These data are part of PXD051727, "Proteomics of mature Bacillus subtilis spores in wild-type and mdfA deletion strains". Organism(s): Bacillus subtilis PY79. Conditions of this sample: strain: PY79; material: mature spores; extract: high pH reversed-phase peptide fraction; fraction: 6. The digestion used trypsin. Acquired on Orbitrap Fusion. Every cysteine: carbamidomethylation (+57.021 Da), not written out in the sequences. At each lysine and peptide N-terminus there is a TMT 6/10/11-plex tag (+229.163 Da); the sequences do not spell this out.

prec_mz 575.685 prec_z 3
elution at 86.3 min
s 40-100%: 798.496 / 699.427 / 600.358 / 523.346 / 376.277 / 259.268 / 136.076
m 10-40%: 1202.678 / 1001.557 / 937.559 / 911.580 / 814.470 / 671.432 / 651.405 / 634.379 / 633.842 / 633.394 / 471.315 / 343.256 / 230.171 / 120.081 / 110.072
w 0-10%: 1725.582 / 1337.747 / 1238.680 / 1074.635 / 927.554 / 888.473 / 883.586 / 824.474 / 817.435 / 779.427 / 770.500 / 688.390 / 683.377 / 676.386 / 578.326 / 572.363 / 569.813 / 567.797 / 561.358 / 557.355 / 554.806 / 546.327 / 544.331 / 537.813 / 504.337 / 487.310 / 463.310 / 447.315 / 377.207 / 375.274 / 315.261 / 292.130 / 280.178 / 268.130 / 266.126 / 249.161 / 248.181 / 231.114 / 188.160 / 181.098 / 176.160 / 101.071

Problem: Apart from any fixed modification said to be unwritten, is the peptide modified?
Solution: No, none to report.

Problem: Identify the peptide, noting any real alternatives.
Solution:
  LQEVVLYQFK - high

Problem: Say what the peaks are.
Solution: 376.277 y1, 523.346 y2, 651.405 y3, 814.470 y4, 927.554 y5, 343.256 b1, 471.315 b2, 600.358 b3, 699.427 b4, 798.496 b5, 911.580 b6, 1074.635 b7, 633.394 y3-H2O, 634.379 y3-NH3, 315.261 a1, 572.363 a3, 671.432 a4, 770.500 a5, 883.586 a6, 292.130 internal YQ, 101.071 imm. Q, 120.081 imm. F, 136.076 imm. Y, 230.171 whole tag

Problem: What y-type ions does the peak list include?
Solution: y1, y2, y3, y4 and y5.

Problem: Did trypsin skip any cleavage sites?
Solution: Count: 0.

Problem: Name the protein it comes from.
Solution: Replication termination protein (rtp, P0CI76), residues 82 to 91.

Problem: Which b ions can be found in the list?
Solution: b1, b2, b3, b4, b5, b6 and b7.